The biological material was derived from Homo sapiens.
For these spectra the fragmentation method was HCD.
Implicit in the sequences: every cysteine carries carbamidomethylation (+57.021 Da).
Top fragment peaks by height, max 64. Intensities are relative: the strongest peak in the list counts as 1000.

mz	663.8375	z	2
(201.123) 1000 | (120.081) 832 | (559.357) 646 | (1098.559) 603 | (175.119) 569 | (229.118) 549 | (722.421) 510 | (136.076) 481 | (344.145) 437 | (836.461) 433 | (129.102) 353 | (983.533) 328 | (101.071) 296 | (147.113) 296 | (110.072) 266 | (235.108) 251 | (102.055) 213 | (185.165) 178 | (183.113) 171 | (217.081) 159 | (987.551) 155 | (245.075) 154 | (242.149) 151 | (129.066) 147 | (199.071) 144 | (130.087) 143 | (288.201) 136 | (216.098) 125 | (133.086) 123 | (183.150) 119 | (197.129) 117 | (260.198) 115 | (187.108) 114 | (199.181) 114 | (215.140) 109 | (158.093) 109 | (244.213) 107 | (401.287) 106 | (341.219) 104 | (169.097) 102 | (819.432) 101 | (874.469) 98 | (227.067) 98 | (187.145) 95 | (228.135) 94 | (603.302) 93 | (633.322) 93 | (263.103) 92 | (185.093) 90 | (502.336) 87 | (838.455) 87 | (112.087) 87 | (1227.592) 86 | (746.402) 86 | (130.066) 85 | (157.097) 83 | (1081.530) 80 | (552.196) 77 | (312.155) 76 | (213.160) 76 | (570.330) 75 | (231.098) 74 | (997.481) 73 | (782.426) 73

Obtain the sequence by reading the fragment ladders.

Precursor m/z 663.8375 at 2+ works out to 1325.660 Da neutral mass.

Here is the y series, read from the C-terminus and starting from water plus a proton (19.018):
y1 175.119: +156.101 = R
y2 288.201: +113.082 = L/I
y3 401.287: +113.086 = L/I
y4 502.336: +101.049 = T
y5 559.357: +57.021 = G
y6 722.421: +163.064 = Y
y7 836.461: +114.040 = N
y8 983.533: +147.072 = F
y9 1098.559: +115.026 = D
y10 1227.592: +129.033 = E
Last y ion to whole peptide (MH+): 99.08 = V

Stepping through the b ions from the N-terminus, beginning from a proton (1.007):
b2 229.118: +228.111 = perhaps D + L/I, or E + V, or M + P (order unknown)
b3 344.145: +115.027 = D

Peptide match VEDFNYGTLLR; calc. mass 1325.662 Da. Note that the steps do not separate L from I.

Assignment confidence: 99%
Explained peaks:
- immonium E, 102.055
- immonium R-NH3, 112.087
- immonium F, 120.081
- immonium Y, 136.076
- y1-NH3, 158.093
- y1, 175.119
- TL-CO internal, 187.145
- TL-H2O internal, 197.129
- a2, 201.123
- TL internal, 215.140
- ED-CO internal, 217.081
- ED-H2O internal, 227.067
- b2, 229.118
- DF-CO internal, 235.108
- ED internal, 245.075
- DF internal, 263.103
- y2, 288.201
- b3, 344.145
- y3, 401.287
- y4, 502.336
- y5, 559.357
- y6, 722.421
- y7-NH3, 819.432
- y7, 836.461
- y8, 983.533
- y9-NH3, 1081.530
- y9, 1098.559
- y10, 1227.592